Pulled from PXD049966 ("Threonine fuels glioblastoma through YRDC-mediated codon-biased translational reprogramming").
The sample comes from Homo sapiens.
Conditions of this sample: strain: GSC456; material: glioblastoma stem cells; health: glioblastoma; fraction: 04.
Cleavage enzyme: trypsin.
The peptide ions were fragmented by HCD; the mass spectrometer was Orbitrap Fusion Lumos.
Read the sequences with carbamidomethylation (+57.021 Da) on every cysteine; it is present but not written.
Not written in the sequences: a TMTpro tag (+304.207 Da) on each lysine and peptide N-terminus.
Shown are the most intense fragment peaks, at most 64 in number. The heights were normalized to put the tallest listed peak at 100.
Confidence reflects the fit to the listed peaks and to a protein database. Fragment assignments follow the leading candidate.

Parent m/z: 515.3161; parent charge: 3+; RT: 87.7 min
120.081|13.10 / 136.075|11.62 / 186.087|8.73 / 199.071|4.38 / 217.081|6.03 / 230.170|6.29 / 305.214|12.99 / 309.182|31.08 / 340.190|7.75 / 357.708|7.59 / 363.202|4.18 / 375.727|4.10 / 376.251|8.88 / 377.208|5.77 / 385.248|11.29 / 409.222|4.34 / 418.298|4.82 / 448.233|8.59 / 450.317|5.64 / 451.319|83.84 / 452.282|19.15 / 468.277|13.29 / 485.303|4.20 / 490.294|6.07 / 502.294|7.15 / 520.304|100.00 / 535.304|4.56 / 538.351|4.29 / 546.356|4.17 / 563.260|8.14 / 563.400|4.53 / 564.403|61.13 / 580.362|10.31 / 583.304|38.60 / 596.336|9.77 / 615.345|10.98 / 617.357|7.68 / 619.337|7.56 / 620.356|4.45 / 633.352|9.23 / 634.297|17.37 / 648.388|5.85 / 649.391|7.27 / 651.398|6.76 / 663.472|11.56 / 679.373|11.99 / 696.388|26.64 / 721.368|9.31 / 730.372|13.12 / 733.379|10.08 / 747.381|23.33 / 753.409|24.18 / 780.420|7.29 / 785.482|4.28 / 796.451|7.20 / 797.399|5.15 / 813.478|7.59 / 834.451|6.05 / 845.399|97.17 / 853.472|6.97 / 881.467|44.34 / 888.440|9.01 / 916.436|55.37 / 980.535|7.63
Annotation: 451.32 [y1]; 564.40 [y2]; 881.47 [b5]; 583.30 [b2]; 696.39 [b3]; 753.41 [b4]; 468.28 [b1]; 305.21 [tag ion]; 136.08 [immonium Y]; 663.47 [y3]; 980.54 [b6]; 853.47 [a5]
Candidate sequences:
#1 YDLGQVIK [99%]
Mods: only the fixed ones; Chemical formula: C59[13C]14H120N12[15N]4O19; Calculated monoisotopic mass: 1542.9267 Da; Precursor mass error: -0.1 ppm; Backbone bonds with an ion: 7 of 7; Organism: Homo sapiens